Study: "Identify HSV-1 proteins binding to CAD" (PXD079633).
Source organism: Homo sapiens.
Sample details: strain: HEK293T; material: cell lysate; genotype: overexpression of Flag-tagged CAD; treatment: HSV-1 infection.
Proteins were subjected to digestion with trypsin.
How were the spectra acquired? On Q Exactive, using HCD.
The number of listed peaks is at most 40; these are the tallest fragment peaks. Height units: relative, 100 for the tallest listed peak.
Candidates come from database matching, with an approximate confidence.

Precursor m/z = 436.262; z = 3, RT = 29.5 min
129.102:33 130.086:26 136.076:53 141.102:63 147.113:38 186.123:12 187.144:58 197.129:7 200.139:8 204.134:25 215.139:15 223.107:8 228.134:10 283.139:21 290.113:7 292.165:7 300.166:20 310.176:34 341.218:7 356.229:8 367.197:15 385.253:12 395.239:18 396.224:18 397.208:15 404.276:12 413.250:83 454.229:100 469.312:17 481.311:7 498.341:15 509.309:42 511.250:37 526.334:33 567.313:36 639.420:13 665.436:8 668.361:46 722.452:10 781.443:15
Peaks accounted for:
454.229  y4
413.250  b3
187.144  int. LT-CO
136.076  immonium Y
668.361  y6
509.309  b4-NH3
147.113  y1
567.313  y5
310.176  y2
129.102  y1-H2O
526.334  b4
130.086  y1-NH3
283.139  b2-NH3
300.166  b2
395.239  b3-H2O
396.224  b3-NH3
215.139  int. LT
781.443  y7
498.341  a4
397.208  y3
639.420  b5
186.123  b1
385.253  a3
228.134  int. NI
722.452  b6-H2O
200.139  int. NI-CO
197.129  int. LT-H2O
341.218  int. NIL
292.165  y2-H2O
Possible peptides: {"[+57.0215]-KNILLTIGSYK": "leaning, 75%", "K[+57.0215]NILLTIGSYK": "doubtful, 10%"}
Precursor neutral mass: 1305.764 Da